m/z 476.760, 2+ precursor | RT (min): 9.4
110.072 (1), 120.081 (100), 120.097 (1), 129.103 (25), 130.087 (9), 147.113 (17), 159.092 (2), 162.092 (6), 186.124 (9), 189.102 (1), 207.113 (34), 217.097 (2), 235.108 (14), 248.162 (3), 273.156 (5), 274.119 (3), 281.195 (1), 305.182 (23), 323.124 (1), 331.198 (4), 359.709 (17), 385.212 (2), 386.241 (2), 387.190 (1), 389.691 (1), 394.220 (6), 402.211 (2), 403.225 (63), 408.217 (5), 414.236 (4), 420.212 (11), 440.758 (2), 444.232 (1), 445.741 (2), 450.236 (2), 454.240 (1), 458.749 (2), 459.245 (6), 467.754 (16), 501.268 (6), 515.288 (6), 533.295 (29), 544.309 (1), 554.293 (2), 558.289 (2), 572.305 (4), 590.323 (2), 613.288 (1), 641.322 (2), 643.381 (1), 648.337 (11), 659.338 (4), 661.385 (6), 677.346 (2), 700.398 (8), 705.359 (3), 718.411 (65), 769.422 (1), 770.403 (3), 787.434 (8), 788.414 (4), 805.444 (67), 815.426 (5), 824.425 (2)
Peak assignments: y1 +K 147.11, y2 +T 248.16, y3 +G 305.18, y4 +D 420.21, y5 +L 533.30, y6 +K 661.39, y6(2+) 331.20, y7 +G 718.41, y7(2+) 359.71, y8 +S 805.44, y8(2+) 403.23, b2 +FS 235.11, b6 648.34, b7 +G 705.36, y1-H2O 129.10, y1-NH3 130.09, y6-H2O 643.38, y7-H2O 700.40, y8-H2O 787.43, y8-NH3 788.41, y8-H2O(2+) 394.22, b2-H2O 217.10, b3-H2O 274.12, b4-H2O 402.21, a2 207.11, precursor-H2O(2+) 467.75, internal GK 186.12, internal SGK 273.16, internal SGKL 386.24, internal LDGT 387.19, internal GKLD 414.24, imm. F 120.08
Leading candidate: FSGKLDGTK
Posterior probability: 99%
Other contenders: n/a
Modified residues: none
Formula: C42H69N11O14
Calculated mass: 951.5025 Da
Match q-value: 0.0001
Measured neutral mass: 951.505 Da
Stretches of unproven order: none

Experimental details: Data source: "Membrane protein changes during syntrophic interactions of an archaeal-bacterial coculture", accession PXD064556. Species listed for the study: Nitratidesulfovibrio vulgaris str. Hildenborough and Methanococcus maripaludis S2. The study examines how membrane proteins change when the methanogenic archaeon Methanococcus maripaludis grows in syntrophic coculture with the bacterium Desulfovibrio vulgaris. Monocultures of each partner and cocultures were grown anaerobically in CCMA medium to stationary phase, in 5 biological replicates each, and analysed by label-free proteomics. Cleavage enzyme: trypsin. Setup: Orbitrap Exploris 480, HCD.